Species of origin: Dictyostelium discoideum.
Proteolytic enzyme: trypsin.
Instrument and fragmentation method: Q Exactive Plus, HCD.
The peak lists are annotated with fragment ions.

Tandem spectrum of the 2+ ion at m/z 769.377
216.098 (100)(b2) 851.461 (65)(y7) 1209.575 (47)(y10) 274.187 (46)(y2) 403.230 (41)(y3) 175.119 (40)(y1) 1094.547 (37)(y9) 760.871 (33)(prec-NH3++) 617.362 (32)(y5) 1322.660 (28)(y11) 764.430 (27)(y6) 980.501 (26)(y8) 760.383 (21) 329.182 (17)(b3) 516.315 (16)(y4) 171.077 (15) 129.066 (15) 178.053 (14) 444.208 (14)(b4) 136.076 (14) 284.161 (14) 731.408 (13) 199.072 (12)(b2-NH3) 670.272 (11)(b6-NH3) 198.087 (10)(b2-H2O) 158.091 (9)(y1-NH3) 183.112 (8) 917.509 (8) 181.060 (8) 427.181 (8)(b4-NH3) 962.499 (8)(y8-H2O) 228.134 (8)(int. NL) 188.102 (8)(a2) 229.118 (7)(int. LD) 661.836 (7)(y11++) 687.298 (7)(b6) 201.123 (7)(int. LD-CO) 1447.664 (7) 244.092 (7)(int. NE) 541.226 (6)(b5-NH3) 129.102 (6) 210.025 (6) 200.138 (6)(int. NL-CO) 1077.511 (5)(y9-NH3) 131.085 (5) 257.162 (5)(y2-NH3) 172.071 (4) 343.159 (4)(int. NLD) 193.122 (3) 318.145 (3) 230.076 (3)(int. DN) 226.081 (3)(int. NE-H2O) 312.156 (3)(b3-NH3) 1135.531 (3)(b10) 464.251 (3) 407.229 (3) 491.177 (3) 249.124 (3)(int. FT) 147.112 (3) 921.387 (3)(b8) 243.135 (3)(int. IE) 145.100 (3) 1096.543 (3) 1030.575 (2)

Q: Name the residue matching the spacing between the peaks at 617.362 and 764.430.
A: Peak-to-peak difference 147.068; matches phenylalanine (F), residue mass 147.068.

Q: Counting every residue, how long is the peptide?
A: The peptide is 13 residues long.

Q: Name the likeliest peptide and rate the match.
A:
- TNLDNESFTIEVR (prob. 0.99)